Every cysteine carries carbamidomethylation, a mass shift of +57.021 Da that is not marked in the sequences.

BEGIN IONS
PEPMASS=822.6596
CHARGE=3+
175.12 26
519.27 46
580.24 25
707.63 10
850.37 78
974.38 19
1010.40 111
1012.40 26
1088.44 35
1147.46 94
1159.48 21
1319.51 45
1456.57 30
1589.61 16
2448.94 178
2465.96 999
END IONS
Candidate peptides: {"CGEVRNEENACHCSEDCLAR": "probable"}
Mods: only the fixed ones
Molecular formula: C92H148N34O38S4
Precursor mass error: -0.3 ppm
Intensity explained: 86%
Bonds covered: 7 of 19
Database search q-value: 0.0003
Protein match: Autotaxin (ENPP2, Q13822)
Residues: 108-127
Taxon: Homo sapiens
Precursor neutral mass: 2464.957 Da
Residues the ladder does not order: C1-N9, S14-D16, C17-A19
Labelled peaks: y1 175.12, y4 519.27, y7 850.37, y8 1010.40, y9 1147.46, b9 1088.44, b10 1159.48, b10(2+) 580.24, b11 1319.51, b12 1456.57, prec 2465.96

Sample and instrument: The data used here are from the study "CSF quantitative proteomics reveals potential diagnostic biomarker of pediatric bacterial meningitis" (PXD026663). organism=Homo sapiens. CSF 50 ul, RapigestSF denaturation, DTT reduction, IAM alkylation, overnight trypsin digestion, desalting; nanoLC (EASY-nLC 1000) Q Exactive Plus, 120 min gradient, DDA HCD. Sample conditions: material: cerebrospinal fluid. For digestion, trypsin was used. Where isotope peaks gave a fragment's charge, it was converted to its singly charged m/z.